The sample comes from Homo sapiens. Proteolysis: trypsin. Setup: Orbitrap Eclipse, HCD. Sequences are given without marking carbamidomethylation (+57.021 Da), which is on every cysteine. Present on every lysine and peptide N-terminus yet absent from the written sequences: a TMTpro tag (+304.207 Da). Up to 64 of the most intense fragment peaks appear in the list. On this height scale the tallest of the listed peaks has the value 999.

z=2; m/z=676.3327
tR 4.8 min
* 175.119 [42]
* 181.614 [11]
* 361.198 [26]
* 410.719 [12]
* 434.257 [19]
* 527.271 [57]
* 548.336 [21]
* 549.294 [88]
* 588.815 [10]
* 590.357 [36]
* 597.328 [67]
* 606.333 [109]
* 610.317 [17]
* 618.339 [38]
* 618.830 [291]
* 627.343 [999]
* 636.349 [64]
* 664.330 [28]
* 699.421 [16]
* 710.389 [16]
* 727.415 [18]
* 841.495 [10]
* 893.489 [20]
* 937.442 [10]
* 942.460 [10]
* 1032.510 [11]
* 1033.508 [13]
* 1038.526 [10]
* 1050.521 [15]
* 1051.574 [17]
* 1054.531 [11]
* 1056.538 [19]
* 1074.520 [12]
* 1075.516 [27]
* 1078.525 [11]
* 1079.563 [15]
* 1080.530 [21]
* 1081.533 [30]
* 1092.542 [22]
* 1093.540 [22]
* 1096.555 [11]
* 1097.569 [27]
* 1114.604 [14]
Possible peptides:
1. ERHPS(ph)WR, 99%
Elemental formula: C50[13C]7H88N17[15N]2O17P | Calculated mass: 1350.6519 Da | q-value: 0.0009 | Source protein: Eukaryotic translation initiation factor 4B (EIF4B, P23588) | Residues: 402-408 | Taxon: Homo sapiens | Stretches of unproven order: P4-S5
Assigned peaks:
175.12  y1
361.20  y2
410.72  y6-H3PO4^2
434.26  b1
527.27  y4-H3PO4
590.36  b2
627.34  prec-H3PO4^2
664.33  y5-H3PO4
699.42  a3
710.39  b3-NH3
727.42  b3
893.49  b5-H3PO4
1079.56  b6-H3PO4